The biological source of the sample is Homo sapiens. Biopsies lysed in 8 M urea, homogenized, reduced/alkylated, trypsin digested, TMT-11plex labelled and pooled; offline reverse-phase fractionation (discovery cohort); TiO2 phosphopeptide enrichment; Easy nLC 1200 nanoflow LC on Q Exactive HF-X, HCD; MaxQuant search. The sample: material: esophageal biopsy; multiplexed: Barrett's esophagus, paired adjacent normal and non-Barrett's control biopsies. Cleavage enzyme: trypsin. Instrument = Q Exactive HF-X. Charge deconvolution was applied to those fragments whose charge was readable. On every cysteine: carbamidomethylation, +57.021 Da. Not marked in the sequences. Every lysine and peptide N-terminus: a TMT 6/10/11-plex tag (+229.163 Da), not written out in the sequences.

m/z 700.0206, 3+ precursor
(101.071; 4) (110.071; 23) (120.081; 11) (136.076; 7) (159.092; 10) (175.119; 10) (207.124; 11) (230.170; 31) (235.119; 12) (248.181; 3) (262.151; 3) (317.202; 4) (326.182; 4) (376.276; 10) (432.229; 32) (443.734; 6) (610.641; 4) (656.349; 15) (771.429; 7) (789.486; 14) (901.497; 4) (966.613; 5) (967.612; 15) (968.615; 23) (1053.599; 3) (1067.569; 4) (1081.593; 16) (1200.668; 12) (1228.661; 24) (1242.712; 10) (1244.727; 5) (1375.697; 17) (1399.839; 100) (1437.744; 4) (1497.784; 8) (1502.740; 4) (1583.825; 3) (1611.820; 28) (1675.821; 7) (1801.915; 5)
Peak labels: y3 at 326.182; b1 at 317.202; b3 at 789.486; b5 at 1081.593; b6 at 1228.661; b7 at 1375.697; b9 at 1675.821; b8-CH4SO at 1497.784; b9-CH4SO at 1611.820; a5 at 1053.599; a6 at 1200.668; H immonium at 110.071; F immonium at 120.081; Y immonium at 136.076; W immonium at 159.092; whole tag at 230.170
Assignment: SKDYEFM[Oxidation]WNPHLG - 98%
Mods: oxidation on M7 | Calculated monoisotopic mass: 2097.0395 Da | Mass error: +0.2 ppm | Organism: Homo sapiens | Observed mass: 2097.040 Da | Cleavage: one end was not made by the enzyme